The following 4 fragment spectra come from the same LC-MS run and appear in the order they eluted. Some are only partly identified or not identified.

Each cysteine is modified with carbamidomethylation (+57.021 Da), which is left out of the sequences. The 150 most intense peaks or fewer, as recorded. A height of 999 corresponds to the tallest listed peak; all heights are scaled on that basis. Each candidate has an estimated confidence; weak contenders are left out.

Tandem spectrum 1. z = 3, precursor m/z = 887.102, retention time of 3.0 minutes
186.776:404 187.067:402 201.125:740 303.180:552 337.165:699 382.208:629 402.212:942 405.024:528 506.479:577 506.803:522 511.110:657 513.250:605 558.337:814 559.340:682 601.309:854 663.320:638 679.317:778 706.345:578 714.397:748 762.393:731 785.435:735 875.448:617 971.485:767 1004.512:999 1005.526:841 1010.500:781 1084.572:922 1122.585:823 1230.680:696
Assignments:
y3 402.212
y5 601.309
y6 714.397
y7 785.435
y9 971.485
y10 1084.572
y4-NH3 513.250
b4-H2O 382.208
Rank 1: QASITMGPSGNGGAAGAFLDAALAQHVF 0.60

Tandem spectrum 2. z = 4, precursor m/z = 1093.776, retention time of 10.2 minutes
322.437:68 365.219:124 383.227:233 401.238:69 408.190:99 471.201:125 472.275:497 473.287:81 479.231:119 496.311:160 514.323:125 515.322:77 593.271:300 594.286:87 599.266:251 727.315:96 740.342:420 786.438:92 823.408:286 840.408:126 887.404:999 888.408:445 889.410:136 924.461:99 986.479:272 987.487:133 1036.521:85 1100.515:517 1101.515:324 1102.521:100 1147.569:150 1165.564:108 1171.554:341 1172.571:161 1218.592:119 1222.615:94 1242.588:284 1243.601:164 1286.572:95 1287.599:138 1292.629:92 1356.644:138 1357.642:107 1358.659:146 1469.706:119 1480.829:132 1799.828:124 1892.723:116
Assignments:
y3 408.190
y4 479.231
y5 593.271
y6 740.342
y7 887.404
y8 986.479
y9 1100.515
y10 1171.554
y11 1242.588
y12 1356.644
y13 1469.706
b4 401.238
b5 514.323
b8 786.438
b11 1165.564
b12 1222.615
b17 1799.828
y7-CH4SO 823.408
y9-CH4SO 1036.521
y12-CH4SO 1292.629
b4-H2O 383.227
b5-H2O 496.311
b11-H2O 1147.569
internal PNMQ 471.201
internal PNMQQQ 727.315
b5+i 515.322
y7+i 888.408
y7+2i 889.410
y8+i 987.487
y9+i 1101.515
y9+2i 1102.521
y11+i 1243.601
y12+i 1357.642
Rank 1: VLSTIGSQTN(deam)YGTNTNFPNMQQQLTYLNAANVFFNAM(ox)NK 0.25 or VLSTIGSQTNYGTNTNFPN(deam)MQQQLTYLNAANVFFNAM(ox)NK 0.20 or VLSTIGSQTNYGTNTNFPNMQQQLTYLNAANVFFNAM(ox)NK at M+1 0.10 or VLSTIGSQTNYGTN(deam)TNFPNMQQQLTYLNAANVFFNAM(ox)NK 0.05

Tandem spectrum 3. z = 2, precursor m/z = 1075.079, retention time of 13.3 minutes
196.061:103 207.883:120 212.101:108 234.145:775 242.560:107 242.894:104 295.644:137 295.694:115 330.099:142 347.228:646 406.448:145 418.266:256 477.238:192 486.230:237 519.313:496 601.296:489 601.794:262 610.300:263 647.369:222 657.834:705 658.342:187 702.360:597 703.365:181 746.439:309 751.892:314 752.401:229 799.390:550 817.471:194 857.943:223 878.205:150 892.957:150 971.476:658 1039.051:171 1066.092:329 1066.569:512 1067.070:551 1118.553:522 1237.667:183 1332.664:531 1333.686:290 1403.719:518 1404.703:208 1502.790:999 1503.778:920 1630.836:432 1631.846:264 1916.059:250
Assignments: no ion series assigned
Rank 1: not identified

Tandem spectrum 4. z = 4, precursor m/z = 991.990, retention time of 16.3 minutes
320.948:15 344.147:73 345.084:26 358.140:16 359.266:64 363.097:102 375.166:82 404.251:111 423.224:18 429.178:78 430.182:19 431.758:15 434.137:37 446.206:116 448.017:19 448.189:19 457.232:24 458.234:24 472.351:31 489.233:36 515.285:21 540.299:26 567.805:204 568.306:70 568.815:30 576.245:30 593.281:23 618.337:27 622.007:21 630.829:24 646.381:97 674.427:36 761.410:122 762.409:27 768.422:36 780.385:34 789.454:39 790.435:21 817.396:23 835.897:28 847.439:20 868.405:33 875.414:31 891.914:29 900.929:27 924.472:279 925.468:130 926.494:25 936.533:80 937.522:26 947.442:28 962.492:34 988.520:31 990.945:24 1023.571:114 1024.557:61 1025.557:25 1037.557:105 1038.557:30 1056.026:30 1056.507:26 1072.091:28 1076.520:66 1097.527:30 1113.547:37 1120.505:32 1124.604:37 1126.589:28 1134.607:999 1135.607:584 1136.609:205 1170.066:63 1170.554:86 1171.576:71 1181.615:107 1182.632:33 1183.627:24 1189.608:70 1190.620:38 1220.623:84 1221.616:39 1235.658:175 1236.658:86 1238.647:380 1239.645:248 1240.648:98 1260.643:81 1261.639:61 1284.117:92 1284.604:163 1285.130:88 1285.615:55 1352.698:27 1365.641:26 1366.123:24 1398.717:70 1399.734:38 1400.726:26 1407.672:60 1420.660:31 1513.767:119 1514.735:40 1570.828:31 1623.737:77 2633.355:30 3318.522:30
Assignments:
y4 404.251
y6 646.381
y7 761.410
y8 924.472
y9 1037.557
y10 1134.607
y10^2 567.805
y11 1235.658
y11^2 618.337
y12 1398.717
y13 1513.767
b3 375.166
b4 446.206
b5 593.281
b7 868.405
b9 1120.505
b12 1420.660
b14^2 835.897
b18^2 1056.026
b20^2 1170.066
b20^3 780.385
b22^2 1284.117
b23^2 1365.641
y5-H2O 515.285
b3-NH3 358.140
b4-NH3 429.178
b5-NH3 576.245
b15-NH3^2 891.914
b24-NH3^2 1407.672
internal DLD 344.147
internal LDLD 457.232
b4-NH3+i 430.182
y10^2+i 568.306
y7+i 762.409
y8+i 925.468
y9+i 1038.557
y10+i 1135.607
y10+2i 1136.609
y11+i 1236.658
Rank 1: NPYAFFQN(deam)HTQAHIEPTILDLDYTPLYDLESGIK 0.75 or NPYAFFQNHTQ(deam)AHIEPTILDLDYTPLYDLESGIK 0.10
Too few site-determining ions to place the modification firmly.

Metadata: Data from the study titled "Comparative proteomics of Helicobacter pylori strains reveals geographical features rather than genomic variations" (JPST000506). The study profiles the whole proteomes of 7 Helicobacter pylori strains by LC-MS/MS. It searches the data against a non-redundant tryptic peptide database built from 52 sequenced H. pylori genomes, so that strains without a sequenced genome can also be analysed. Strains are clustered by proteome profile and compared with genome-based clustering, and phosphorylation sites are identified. Sample conditions: organism: Helicobacter pylori. Proteolysis: trypsin.